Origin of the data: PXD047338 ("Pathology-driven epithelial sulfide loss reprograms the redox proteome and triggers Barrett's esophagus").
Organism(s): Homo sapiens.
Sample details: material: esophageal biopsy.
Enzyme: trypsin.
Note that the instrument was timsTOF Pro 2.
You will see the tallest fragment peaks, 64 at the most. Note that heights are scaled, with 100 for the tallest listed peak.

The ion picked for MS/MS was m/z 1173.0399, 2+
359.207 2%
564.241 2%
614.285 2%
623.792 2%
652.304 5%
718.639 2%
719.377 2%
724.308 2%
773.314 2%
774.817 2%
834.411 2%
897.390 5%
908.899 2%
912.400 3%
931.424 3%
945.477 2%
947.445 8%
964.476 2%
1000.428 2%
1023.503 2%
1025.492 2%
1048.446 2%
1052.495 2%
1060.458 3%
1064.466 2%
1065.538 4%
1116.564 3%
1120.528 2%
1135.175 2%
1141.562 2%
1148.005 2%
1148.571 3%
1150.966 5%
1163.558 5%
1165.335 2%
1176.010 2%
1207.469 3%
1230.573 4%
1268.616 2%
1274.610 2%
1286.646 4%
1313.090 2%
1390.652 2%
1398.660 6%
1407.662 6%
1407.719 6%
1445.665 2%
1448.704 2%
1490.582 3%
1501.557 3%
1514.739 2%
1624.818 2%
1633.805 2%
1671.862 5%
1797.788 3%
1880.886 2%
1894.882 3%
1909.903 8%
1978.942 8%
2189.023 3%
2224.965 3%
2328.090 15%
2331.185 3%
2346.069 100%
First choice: VITNQYNNPAGLYSSENISNF [strong]
Modifications: none | Monoisotopic mass: 2344.0972 Da | Bond coverage: 6 of 20 | From protein: PDZ and LIM domain protein 1 (PDLIM1, O00151) | Measured neutral mass: 2344.065 Da | Stretches of unproven order: V1-Y6, P9-A10, G11-L12, S14-I18, S19-F21
What each peak is: 719.377 is b6, 897.390 is y8, 947.445 is b8, 1060.458 is y9, 1230.573 is y11, 1268.616 is b12-NH3, 1398.660 is y13, 1448.704 is b13, 1978.942 is b18